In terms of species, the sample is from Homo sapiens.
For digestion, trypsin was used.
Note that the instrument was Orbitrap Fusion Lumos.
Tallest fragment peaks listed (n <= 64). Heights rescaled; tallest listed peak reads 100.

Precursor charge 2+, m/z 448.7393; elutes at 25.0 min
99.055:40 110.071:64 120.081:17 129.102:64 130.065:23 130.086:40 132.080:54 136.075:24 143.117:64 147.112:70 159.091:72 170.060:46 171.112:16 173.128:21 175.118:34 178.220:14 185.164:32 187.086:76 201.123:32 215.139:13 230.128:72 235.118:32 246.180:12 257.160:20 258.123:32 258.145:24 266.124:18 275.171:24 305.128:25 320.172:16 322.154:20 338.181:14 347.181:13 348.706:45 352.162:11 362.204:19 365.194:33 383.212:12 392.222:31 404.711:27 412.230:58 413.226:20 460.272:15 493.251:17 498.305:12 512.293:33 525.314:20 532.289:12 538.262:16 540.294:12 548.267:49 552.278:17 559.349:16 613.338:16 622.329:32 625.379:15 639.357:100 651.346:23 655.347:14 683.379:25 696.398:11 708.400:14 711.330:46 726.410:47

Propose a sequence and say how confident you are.
AWNLHQK (very high)

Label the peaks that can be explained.
110.071 (immonium H); 129.102 (y1-H2O); 130.086 (y1-NH3); 147.112 (y1); 159.091 (immonium W); 230.128 (a2); 257.160 (y2-H2O); 258.123 (b2); 258.145 (y2-NH3); 275.171 (y2); 365.194 (internal NLH); 404.711 (y6-NH3++); 412.230 (y3); 493.251 (internal NLHQ); 525.314 (y4); 622.329 (y5-NH3); 639.357 (y5)

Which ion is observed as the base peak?
The signal at m/z 639.357 is annotated y5: the last 5 residues (NLHQK), charge 1+.

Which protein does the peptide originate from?
D-glutamate cyclase, mitochondrial (DGLUCY, Q7Z3D6), residues 379 to 385.